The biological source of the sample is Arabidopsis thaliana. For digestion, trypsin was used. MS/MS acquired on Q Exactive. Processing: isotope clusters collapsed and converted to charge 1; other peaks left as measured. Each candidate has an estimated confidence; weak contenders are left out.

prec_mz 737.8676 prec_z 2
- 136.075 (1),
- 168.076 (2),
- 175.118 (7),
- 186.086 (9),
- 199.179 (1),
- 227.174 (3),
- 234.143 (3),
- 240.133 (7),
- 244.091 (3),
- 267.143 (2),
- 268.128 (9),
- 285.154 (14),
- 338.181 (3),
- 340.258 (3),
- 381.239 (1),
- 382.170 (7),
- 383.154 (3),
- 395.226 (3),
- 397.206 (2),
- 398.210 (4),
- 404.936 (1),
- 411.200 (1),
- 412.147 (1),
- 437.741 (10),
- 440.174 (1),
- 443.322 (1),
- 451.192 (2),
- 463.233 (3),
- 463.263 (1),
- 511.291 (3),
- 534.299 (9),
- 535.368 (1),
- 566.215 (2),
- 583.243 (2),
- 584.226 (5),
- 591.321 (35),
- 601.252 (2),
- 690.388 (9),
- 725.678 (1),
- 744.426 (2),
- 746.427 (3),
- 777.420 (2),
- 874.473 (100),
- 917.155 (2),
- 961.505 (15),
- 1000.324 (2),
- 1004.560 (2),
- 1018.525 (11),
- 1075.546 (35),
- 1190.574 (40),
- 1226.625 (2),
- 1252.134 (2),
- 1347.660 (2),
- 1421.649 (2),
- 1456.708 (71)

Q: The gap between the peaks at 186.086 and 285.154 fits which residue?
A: A difference of 99.068 is observed; it matches valine (V), residue mass 99.068.

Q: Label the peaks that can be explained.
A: Imm-Y at 136.075 | b2-18 at 168.076 | y1 at 175.118 | b2 at 186.086 | b3-18 at 267.143 | b3-17 at 268.128 | b3 at 285.154 | y2 at 338.181 | b4-18 at 382.170 | b4-17 at 383.154 | y8^2 at 437.741 | b5-17 at 440.174 | y4 at 534.299 | b7-18 at 583.243 | b7-17 at 584.226 | y5 at 591.321 | b7 at 601.252 | y6 at 690.388 | y7 at 777.420 | y8 at 874.473 | y9 at 961.505 | y10 at 1018.525 | y11 at 1075.546 | y12 at 1190.574

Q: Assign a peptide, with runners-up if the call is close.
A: QGVDGGSPSVGPVYR (confidence 99%)

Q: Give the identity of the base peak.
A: m/z 874.473, ion y8, the last 8 residues (PSVGPVYR), charge 1+.

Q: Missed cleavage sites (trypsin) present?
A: No site was missed.

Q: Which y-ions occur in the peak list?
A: y1, y2, y4, y5, y6, y7, y8, y9, y10, y11 and y12.

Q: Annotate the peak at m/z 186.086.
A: The ion observed at m/z 186.086 is b2. It represents the first 2 residues (QG), charge 1+.